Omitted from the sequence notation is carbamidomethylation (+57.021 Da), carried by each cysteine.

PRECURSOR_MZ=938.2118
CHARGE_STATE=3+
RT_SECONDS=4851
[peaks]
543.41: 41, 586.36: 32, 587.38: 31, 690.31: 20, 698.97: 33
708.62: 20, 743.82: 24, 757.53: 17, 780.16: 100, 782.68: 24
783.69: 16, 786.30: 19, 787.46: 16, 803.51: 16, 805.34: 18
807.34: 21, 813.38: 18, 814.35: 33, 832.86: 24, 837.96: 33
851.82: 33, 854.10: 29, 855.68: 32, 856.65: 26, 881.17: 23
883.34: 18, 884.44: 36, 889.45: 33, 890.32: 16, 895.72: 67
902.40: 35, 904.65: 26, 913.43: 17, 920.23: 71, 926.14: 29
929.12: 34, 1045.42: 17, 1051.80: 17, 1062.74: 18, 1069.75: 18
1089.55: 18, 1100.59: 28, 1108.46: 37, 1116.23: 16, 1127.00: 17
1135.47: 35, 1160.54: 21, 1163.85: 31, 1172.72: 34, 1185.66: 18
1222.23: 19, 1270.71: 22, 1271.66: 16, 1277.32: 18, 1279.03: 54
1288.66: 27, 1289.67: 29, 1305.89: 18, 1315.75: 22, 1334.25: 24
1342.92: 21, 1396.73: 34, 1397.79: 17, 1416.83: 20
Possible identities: {"KQLVEIEKVVLHPNYHQVDIGLIK": 0.99}
Modified residues: none | Molecular formula: C130H214N34O35 | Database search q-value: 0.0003 | Protein match: Haptoglobin-related protein (HPR, P00739) | Location: 170-193 | Order taken from the database: E7-H12, P13-N14, Y15-D19, I20-L22, I23-K24
Annotation: y5 (543.41); y12(2+) (698.97); y7 or b13(2+) (757.53); b14(2+) or b21(3+) (814.35); b22(3+) (851.82); y23(3+) or b15(2+) (895.72); y18(2+) (1051.80); y19(2+) (1108.46); b19(2+) (1135.47); y20(2+) (1172.72); y10 (1185.66); y21(2+) (1222.23); b22(2+) (1277.32); y22(2+) (1279.03); y23(2+) (1342.92); y12 (1396.73); y12 13C (1397.79); b12 (1416.83)

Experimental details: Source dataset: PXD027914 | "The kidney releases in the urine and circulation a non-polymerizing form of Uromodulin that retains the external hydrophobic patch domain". Sampled organism(s): Homo sapiens. Sample conditions: method: Orbitrap Fusion Lumos, trypsin digest, CID. Cleavage enzyme: trypsin. Fragmentation used: CID. MS2 resolution: low (0.5 m/z tolerance).